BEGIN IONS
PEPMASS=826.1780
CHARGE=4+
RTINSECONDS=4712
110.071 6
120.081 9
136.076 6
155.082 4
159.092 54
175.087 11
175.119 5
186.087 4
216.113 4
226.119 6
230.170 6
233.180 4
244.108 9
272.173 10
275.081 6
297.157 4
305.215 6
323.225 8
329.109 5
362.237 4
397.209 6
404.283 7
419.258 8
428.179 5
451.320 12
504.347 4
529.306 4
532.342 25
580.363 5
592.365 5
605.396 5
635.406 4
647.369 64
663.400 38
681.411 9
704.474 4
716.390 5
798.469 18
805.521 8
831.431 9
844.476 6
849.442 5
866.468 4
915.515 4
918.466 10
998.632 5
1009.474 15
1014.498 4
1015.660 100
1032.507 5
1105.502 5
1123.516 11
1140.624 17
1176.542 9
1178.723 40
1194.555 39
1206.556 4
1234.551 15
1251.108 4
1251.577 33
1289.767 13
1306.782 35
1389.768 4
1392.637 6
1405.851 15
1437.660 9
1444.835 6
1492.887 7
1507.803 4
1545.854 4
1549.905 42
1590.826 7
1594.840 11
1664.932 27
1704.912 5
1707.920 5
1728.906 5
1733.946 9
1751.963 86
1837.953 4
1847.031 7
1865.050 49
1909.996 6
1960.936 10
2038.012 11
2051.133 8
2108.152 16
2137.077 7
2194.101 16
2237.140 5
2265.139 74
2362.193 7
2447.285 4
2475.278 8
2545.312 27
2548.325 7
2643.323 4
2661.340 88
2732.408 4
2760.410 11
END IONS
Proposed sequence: [TMTpro]-GGLDW[Oxidation]C[Carbamidomethyl]NAGWLSDGSVQYPITK[TMTpro]PR (confidence 90%)
Modifications: a TMTpro tag on the N-terminus, oxidation on W5, carbamidomethylation on C6 and a TMTpro tag on K22; Chemical formula: C135[13C]14H227N35[15N]4O43S; Matched intensity: 58%; Backbone bonds with an ion: 22 of 23; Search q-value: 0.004; Protein: Hyaluronan and proteoglycan link protein 1 (Hapln1, P03994); Protein's organism: Rattus norvegicus
Assigned peaks: 175.119 (y1), 272.173 (y2), 704.474 (y3), 805.521 (y4), 1015.660 (y6), 1178.723 (y7), 1306.782 (y8), 1405.851 (y9), 1492.887 (y10), 1549.905 (y11), 1664.932 (y12), 1751.963 (y13), 1865.050 (y14), 2051.133 (y15), 2108.152 (y16), 362.237 (b1), 419.258 (b2), 532.342 (b3), 647.369 (b4), 849.442 (b5), 1009.474 (b6), 1123.516 (b7), 1194.555 (b8), 1251.577 (b9), 1437.660 (b10), 998.632 (y6-17), 1289.767 (y8-17), 1733.946 (y13-18), 1847.031 (y14-18), 831.431 (b5-18), 1105.502 (b7-18), 1176.542 (b8-18), 1234.551 (b9-17), 504.347 (a3), 186.087 (internal NA), 216.113 (internal GW-28), 244.108 (internal GW), 275.081 (internal C[Carbamidomethyl]N), 136.076 (imm(Y)), 159.092 (imm(W)), 305.215 (tag ion)

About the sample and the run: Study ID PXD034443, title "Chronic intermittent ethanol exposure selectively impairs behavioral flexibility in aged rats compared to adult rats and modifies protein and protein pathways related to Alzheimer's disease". Organism of origin: Rattus norvegicus. Sample details: material: hippocampus; time: aged (70 weeks old at start); tmt mix: ethanol gavage and water gavage rats; fraction: 8. Digestion: trypsin. What were the spectra measured on? Q Exactive HF.